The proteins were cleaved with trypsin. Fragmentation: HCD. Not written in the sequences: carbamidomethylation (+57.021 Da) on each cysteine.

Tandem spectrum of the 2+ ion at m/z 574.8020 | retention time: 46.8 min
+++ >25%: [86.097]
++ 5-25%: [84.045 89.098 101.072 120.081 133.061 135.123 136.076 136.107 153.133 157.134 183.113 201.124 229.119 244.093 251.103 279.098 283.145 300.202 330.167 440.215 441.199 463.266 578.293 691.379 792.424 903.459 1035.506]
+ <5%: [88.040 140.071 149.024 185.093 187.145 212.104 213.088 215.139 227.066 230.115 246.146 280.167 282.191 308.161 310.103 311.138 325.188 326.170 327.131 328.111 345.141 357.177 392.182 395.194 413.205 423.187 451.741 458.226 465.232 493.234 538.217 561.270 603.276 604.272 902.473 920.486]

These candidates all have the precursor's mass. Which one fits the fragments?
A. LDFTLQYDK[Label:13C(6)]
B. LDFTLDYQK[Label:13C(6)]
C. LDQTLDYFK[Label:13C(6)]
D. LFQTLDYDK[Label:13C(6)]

C, sequence LDQTLDYFK[Label:13C(6)].

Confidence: secure, 99%
Fragment matches: immonium Q-NH3 = 84.045; immonium L/I = 86.097; immonium D = 88.040; immonium Q = 101.072; immonium F = 120.081; y1-H2O = 135.123; immonium Y = 136.076; y1-NH3 = 136.107; y1 = 153.133; TL-CO internal = 187.145; a2 = 201.124; QT-H2O internal = 212.104; TL internal = 215.139; b2 = 229.119; QT internal = 230.115; DQ internal = 244.093; DY-CO internal = 251.103; DY internal = 279.098; y2-H2O = 282.191; YF-CO internal = 283.145; y2 = 300.202; YF internal = 311.138; DQT-H2O internal = 327.131; TLD internal = 330.167; DQT internal = 345.141; b3 = 357.177; LDY internal = 392.182; b4-H2O = 440.215; b4-NH3 = 441.199; y7-H2O^2 = 451.741; b4 = 458.226; y3 = 463.266; TLDY internal = 493.234; y4-NH3 = 561.270; y4 = 578.293; y5 = 691.379; y6 = 792.424; y7-H2O = 902.473; y7-NH3 = 903.459; y7 = 920.486; y8 = 1035.506